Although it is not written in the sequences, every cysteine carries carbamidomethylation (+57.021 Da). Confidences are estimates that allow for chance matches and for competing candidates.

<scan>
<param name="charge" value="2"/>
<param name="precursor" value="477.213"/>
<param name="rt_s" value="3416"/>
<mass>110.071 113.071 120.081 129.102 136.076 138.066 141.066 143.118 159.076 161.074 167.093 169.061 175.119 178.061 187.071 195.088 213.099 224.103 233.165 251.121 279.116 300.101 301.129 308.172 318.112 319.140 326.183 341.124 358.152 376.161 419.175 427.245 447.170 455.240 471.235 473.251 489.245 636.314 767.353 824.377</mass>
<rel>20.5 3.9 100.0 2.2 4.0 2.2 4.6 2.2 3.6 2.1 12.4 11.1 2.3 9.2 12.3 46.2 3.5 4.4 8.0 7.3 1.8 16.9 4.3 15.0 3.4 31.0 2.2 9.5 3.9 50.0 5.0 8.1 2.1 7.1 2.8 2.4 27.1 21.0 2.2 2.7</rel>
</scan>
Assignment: EGMFIGHY, probability 0.99
Elemental formula: C44H60N10O12S
Share of listed intensity explained: 85%
From protein: Leucine--tRNA ligase (leuS, A0A857DHK9)
Location: 304-311
Precursor neutral mass: 952.411 Da
Peak labels: 110.071 Imm-H | 120.081 Imm-F | 136.076 Imm-Y | 159.076 a2 | 167.093 int(GH-CO) | 169.061 b2-H2O | 187.071 b2 | 195.088 int(GH) | 251.121 int(MF-CO) | 279.116 int(MF) | 300.101 b3-H2O | 301.129 y2-H2O | 308.172 int(IGH) | 318.112 b3 | 319.140 y2 | 358.152 y3-H2O | 376.161 y3 | 447.170 b4-H2O | 455.240 int(FIGH) | 471.235 y4-H2O | 489.245 y4 | 636.314 y5 | 767.353 y6 | 824.377 y7

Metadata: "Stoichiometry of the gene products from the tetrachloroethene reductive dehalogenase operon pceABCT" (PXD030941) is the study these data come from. In terms of species, the sample is from Dehalobacter restrictus. The proteins underwent trypsin digestion. Recorded with HCD fragmentation (instrument: Orbitrap Exploris 480).